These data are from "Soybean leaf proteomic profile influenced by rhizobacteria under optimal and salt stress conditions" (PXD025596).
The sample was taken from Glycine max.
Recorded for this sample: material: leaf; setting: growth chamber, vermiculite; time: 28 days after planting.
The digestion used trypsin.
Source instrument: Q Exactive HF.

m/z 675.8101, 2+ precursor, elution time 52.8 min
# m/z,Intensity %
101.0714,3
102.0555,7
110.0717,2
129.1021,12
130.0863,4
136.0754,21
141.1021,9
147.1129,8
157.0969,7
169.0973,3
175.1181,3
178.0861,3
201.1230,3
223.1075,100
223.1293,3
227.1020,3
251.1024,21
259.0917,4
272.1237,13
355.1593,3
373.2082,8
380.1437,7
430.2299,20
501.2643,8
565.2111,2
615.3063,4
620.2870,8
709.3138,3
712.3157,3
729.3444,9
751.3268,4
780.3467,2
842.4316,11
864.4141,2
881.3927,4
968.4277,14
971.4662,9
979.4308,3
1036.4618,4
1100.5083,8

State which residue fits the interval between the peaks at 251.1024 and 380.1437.
The spacing of 129.0413 matches glutamate (E), whose residue mass is 129.0426.

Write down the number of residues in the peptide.
12 residues.

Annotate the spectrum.
147.1129 → y1
373.2082 → y3
430.2299 → y4
501.2643 → y5
615.3063 → y6
729.3444 → y7
842.4316 → y8
971.4662 → y9
1100.5083 → y10
251.1024 → b2
380.1437 → b3
129.1021 → y1-H2O
130.0863 → y1-NH3
712.3157 → y7-NH3
223.1075 → a2
227.1020 → internal PE
259.0917 → internal EE
355.1593 → internal AGPE
102.0555 → immonium E
136.0754 → immonium Y

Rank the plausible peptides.
SYEELNNAGPEK
Confidence: 0.99

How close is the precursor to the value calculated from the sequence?
The theoretical m/z is 675.8122, which gives an error of -3.2 ppm.

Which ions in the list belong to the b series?
b2 and b3.

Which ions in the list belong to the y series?
y1, y3, y4, y5, y6, y7, y8, y9 and y10.

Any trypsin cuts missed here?
No site was missed.